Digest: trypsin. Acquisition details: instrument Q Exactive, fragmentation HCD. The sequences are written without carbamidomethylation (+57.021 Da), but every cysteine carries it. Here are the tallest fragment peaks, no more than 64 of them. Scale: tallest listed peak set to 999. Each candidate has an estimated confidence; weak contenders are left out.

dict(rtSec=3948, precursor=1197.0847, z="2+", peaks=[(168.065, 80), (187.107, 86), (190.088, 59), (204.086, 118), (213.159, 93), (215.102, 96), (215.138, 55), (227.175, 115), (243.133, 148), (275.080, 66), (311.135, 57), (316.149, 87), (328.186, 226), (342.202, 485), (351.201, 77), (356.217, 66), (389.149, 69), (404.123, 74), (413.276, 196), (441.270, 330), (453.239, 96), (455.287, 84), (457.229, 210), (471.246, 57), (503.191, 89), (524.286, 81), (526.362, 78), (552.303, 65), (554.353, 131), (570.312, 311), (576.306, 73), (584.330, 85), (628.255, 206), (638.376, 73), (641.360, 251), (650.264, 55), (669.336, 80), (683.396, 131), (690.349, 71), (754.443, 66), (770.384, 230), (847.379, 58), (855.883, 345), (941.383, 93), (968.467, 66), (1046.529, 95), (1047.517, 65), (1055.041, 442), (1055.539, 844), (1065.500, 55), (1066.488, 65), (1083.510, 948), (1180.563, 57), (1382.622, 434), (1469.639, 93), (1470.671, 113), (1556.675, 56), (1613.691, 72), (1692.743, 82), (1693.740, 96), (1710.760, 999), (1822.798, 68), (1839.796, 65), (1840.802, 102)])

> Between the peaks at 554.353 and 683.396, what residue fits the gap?
The gap equals 129.043 and corresponds to glutamate (E), which has a residue mass of 129.043.

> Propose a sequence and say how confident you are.
LLDVLEPGSSPSDPTDTGNFGFK
Match confidence: 99%

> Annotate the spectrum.
y3 at 351.20; y6 at 669.34; y7 at 770.38; y10 at 1083.51; y13 at 1382.62; y14 at 1469.64; y15 at 1556.68; y16 at 1613.69; y17 at 1710.76; y17++ at 855.88; y18 at 1839.80; b2 at 227.18; b3 at 342.20; b4 at 441.27; b5 at 554.35; b6 at 683.40; y10-H2O at 1065.50; y10-NH3 at 1066.49; y17-H2O at 1692.74; y17-NH3 at 1693.74; y17-NH3++ at 847.38; a4 at 413.28; a5 at 526.36; internal-DV-CO at 187.11; internal-VL at 213.16; internal-DV at 215.10; internal-LE-CO at 215.14; internal-LE at 243.13; internal-LDV at 328.19; internal-DVLE at 457.23; y18 isotope at 1840.80

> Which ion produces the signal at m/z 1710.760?
The peak at m/z 1710.760 is assigned to y17, which represents the last 17 residues (PGSSPSDPTDTGNFGFK), charge 1+.